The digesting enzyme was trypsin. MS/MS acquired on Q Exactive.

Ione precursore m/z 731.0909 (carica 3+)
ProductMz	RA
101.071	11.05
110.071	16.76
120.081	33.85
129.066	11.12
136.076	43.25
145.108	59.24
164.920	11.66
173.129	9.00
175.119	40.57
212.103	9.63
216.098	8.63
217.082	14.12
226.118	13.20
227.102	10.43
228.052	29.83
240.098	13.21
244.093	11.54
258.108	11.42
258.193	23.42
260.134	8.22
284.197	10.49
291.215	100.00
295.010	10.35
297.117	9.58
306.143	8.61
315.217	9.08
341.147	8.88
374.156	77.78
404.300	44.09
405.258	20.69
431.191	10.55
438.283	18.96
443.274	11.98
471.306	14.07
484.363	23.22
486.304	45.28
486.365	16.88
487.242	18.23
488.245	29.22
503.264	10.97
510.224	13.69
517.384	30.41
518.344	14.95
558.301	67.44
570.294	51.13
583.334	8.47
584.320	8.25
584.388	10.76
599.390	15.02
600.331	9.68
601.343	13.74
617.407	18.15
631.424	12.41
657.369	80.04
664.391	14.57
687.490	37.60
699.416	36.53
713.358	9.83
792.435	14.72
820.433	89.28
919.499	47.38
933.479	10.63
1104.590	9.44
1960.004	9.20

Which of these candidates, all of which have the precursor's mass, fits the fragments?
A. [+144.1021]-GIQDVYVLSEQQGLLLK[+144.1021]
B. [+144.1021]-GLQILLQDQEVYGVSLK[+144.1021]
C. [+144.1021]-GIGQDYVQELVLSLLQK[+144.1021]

Answer: A, [+144.1021]-GIQDVYVLSEQQGLLLK[+144.1021]. Matched b and y ions: 10 for A, 4 for B and 2 for C.

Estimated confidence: 0.99
Assigned peaks: 101.071 (imm. Q) | 136.076 (imm. Y) | 145.108 (cleaved tag) | 284.197 (internal GLL) | 291.215 (y1) | 315.217 (b2) | 404.300 (y2) | 443.274 (b3) | 517.384 (y3) | 558.301 (b4) | 657.369 (b5) | 687.490 (y5) | 792.435 (a6) | 820.433 (b6) | 919.499 (b7)